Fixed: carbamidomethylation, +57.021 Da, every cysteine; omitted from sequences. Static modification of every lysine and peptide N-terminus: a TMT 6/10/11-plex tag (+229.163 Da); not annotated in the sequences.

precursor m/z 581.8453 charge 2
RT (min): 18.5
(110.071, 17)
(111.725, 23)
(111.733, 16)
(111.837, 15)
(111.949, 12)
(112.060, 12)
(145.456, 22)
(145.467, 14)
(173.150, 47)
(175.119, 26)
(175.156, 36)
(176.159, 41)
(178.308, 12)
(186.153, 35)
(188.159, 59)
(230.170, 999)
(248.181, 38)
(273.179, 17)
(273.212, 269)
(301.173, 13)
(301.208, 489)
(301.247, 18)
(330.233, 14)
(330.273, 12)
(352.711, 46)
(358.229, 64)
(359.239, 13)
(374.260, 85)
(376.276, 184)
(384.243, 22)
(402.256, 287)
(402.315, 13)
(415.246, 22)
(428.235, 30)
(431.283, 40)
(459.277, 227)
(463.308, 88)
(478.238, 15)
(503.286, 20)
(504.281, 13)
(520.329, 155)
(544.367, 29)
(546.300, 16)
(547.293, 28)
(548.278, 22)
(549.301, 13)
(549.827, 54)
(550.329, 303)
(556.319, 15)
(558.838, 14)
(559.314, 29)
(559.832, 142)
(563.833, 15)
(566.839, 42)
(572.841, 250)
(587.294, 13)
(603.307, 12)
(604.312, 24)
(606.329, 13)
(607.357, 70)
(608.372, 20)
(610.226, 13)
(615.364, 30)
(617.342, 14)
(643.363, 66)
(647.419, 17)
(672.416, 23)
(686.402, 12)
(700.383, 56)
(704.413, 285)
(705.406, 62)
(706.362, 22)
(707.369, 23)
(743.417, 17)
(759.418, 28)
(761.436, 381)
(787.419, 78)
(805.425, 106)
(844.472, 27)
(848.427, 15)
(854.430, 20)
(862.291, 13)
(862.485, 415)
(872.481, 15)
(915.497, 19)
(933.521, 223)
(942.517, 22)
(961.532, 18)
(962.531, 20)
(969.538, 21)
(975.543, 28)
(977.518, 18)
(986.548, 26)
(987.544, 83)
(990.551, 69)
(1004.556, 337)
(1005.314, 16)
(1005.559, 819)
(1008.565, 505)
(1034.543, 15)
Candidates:
  ATGPSGSK, 99%
Monoisotopic mass: 1161.6759 Da
Mass error: +0.1 ppm
Protein match: Mitotic spindle assembly checkpoint protein MAD1 (Mad1l1, Q9WTX8)
Location: 666-673
Order not shown by the fragments: none
Identified fragments: 376.276 y1, 463.308 y2, 520.329 y3, 607.357 y4, 704.413 y5, 352.711 y5^2, 761.436 y6, 862.485 y7, 301.208 b1, 402.256 b2, 459.277 b3, 643.363 b5, 700.383 b6, 787.419 b7, 686.402 y5-H2O, 844.472 y7-H2O, 384.243 b2-H2O, 273.212 a1, 374.260 a2, 431.283 a3, 615.364 a5, 759.418 a7, 572.841 p-H2O^2, 230.170 intact tag

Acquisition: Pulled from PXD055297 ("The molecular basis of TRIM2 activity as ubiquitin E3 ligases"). Organisms in this study: Homo sapiens and Mus musculus. Sample conditions: method: TMT isobaric labelling, high pH reversed-phase fractionation, nanoLC-MS/MS DDA; fraction: fraction 10. The peptides result from digestion with trypsin. Ions fragmented via HCD.